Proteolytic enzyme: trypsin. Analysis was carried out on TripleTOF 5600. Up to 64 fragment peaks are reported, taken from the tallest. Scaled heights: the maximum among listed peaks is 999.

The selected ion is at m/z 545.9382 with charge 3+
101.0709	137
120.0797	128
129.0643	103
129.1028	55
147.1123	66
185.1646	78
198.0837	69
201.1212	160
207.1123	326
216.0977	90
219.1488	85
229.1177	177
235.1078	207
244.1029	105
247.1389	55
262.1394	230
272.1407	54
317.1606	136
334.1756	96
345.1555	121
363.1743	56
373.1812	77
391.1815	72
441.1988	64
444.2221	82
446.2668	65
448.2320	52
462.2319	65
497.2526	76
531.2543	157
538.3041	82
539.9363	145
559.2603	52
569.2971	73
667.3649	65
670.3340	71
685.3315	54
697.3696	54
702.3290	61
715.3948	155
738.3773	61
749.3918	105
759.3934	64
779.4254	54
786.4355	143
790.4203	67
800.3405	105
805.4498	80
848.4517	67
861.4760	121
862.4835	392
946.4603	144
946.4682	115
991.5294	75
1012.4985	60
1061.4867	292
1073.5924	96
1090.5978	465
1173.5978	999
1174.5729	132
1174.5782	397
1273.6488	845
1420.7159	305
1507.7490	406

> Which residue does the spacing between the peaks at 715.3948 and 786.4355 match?
Gap of 71.0407 observed, consistent with residue mass 71.0371 for alanine (A).

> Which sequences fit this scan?
1) GASFVIDC[Carbamidomethyl]AKPVEDK (confidence 0.99)

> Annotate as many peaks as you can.
101.0709 is a2; 120.0797 is immonium F; 129.0643 is b2; 129.1028 is y1-H2O; 147.1123 is y1; 198.0837 is b3-H2O; 201.1212 is int. ID-CO; 207.1123 is int. SF-CO; 216.0977 is b3; 229.1177 is int. ID; 235.1078 is int. SF; 262.1394 is y2; 334.1756 is int. SFV; 345.1555 is b4-H2O; 391.1815 is y3; 441.1988 is int. PVED; 444.2221 is b5-H2O; 462.2319 is b5; 531.2543 is y9²⁺; 539.9363 is precursor-H2O³⁺; 569.2971 is y5-H2O; 715.3948 is y6; 786.4355 is y7; 946.4682 is y8; 1061.4867 is y9; 1174.5782 is y10; 1273.6488 is y11; 1420.7159 is y12; 1507.7490 is y13

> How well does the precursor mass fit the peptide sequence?
The calculated m/z equals 545.9397; accordingly, the error equals -2.8 ppm.

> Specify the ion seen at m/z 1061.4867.
The signal at m/z 1061.4867 corresponds to y9, namely the last 9 residues (DCAKPVEDK), charge 1+.

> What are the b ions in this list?
b2, b3 and b5.

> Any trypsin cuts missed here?
Zero missed sites.